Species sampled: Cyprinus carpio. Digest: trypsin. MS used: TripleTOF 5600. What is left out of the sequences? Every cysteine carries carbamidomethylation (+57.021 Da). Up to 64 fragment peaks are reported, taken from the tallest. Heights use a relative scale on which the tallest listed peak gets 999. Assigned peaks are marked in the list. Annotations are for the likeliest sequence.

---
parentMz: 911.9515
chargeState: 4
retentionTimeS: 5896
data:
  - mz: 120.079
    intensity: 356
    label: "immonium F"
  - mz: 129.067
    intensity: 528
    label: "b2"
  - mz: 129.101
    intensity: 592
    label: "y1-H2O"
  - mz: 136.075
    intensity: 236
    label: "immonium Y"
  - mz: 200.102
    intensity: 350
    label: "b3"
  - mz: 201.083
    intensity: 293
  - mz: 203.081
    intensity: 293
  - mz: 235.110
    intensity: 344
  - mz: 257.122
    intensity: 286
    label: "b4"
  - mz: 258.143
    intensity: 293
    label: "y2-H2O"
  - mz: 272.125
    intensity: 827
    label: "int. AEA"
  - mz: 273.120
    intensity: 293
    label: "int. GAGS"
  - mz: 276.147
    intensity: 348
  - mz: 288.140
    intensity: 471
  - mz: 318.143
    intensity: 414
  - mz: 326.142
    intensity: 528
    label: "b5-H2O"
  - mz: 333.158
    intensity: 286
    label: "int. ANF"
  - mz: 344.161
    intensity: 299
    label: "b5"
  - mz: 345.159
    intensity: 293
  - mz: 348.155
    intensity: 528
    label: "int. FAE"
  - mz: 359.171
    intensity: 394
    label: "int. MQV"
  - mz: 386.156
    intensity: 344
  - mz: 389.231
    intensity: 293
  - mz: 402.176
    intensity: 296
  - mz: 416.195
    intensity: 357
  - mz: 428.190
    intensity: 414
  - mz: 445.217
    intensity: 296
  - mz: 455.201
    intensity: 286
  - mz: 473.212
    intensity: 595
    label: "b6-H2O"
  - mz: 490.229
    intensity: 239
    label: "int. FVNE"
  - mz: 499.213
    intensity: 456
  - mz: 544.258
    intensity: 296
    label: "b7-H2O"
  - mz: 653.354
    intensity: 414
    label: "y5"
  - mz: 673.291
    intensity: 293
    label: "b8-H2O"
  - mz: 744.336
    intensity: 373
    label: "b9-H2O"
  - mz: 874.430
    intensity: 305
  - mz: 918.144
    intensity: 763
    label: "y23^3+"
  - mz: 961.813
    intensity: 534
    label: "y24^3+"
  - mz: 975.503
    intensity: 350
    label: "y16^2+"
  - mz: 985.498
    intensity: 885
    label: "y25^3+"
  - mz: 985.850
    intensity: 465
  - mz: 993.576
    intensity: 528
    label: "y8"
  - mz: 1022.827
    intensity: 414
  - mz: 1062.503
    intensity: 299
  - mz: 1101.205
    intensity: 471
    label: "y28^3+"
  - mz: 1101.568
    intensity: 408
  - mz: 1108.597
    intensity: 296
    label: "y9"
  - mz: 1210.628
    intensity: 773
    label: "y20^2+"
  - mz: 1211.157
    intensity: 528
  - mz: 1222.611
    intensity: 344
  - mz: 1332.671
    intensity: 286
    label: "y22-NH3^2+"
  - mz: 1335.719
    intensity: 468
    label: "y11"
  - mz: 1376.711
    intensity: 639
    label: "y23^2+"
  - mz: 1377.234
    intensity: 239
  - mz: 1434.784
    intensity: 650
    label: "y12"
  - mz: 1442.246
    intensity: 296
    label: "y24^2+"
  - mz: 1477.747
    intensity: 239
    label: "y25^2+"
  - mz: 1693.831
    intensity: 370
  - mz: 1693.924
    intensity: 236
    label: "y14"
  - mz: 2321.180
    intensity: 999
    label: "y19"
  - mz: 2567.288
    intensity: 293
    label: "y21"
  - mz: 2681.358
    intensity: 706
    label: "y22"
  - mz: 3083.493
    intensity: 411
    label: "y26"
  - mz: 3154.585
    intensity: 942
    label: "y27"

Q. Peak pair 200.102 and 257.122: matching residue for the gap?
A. The distance between the peaks is 57.020, which fits the residue mass of glycine (G), 57.021.

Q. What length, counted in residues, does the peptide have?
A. It contains 33 residues.

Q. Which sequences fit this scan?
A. {"AGAGSFAEAMANFVNEKQQMQVLNDRLATYLEK": "99%"}

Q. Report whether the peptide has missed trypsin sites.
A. 2 skipped, after K17 and R26.

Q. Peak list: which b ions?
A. b2, b3, b4 and b5.

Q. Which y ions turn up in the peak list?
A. y5, y8, y9, y11, y12, y14, y16, y19, y20, y21, y22, y23, y24, y25, y26, y27 and y28.

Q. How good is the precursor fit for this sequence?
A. Calc. m/z 911.9514, error +0.2 ppm.